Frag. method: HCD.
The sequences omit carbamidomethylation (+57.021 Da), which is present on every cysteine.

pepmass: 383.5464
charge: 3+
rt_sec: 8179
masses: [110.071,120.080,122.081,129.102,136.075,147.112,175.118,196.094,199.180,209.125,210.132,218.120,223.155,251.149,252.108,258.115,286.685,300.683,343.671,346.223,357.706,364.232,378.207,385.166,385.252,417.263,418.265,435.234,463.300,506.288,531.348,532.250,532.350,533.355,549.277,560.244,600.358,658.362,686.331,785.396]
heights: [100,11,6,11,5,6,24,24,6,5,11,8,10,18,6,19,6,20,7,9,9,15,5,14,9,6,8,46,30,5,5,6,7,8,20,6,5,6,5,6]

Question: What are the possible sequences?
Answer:
  HLIVHNPYR: confident, 99%

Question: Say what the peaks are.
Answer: Imm-H 110.071 | Imm-Y 136.075 | y1 175.118 | y3 2+ 218.120 | a2 223.155 | b2 251.149 | internal-HN 252.108 | b5 2+ 300.683 | y5 2+ 343.671 | b3-H2O 346.223 | b6 2+ 357.706 | b3 364.232 | y3 435.234 | b4 463.300 | y8 2+ 506.288 | y4-NH3 532.250 | y4 549.277 | b5 600.358 | y5 686.331 | y6 785.396